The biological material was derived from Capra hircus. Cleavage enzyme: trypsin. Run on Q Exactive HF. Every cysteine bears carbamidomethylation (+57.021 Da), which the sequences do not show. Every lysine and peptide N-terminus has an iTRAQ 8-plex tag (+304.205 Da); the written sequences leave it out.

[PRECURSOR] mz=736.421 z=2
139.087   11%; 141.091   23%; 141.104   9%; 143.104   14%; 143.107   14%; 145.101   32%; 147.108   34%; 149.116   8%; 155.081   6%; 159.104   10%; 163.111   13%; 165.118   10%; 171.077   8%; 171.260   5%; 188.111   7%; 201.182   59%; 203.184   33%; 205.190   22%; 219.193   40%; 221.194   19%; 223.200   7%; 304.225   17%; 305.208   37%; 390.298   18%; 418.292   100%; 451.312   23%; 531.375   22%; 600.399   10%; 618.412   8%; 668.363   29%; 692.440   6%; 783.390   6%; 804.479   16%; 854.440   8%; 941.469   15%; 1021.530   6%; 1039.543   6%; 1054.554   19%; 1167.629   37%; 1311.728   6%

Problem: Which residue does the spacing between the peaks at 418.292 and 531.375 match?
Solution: The match is leucine or isoleucine (L/I): gap 113.083, residue mass 113.084.

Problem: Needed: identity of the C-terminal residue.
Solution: K, that is, lysine.

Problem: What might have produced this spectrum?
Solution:
1) IISAN[+0.9840]GCK: 0.99

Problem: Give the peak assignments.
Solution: b1 418.292; y3 668.363; y1 451.312; b2 531.375; y7 1054.554; a1 390.298; b5 804.479; y6 941.469; b3-H2O 600.399; y5 854.440; b3 618.412; y4 783.390; b7 1021.530